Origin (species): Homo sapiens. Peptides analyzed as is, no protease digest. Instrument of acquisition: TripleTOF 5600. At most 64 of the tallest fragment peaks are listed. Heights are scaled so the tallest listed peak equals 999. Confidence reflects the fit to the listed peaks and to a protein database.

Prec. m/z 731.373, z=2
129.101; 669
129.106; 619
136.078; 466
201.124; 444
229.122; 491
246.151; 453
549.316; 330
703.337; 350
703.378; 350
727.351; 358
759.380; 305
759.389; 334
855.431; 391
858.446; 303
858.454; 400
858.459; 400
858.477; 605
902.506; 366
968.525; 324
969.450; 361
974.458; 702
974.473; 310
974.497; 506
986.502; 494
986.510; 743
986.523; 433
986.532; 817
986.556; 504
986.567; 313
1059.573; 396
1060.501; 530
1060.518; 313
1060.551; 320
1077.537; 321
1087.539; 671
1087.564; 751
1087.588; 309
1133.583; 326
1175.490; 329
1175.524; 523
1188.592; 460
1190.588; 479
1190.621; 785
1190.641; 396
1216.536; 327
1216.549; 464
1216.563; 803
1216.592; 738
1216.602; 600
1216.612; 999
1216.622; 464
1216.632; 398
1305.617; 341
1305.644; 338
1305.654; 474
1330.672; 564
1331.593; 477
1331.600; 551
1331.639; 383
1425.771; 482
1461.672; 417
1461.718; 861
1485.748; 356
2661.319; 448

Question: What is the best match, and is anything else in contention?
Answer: GVDGFQVRDIENL
Conf.: 99%

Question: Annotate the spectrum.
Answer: 759.389 is y6; 858.459 is y7; 986.523 is y8; 1133.583 is y9; 1190.621 is y10; 1305.644 is y11; 703.337 is b7; 974.473 is b9; 1087.564 is b10; 1216.592 is b11; 229.122 is y2-NH3; 968.525 is y8-H2O; 129.101 is a2; 1188.592 is a11

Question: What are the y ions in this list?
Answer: y6, y7, y8, y9, y10 and y11.

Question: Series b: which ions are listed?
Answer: b7, b9, b10 and b11.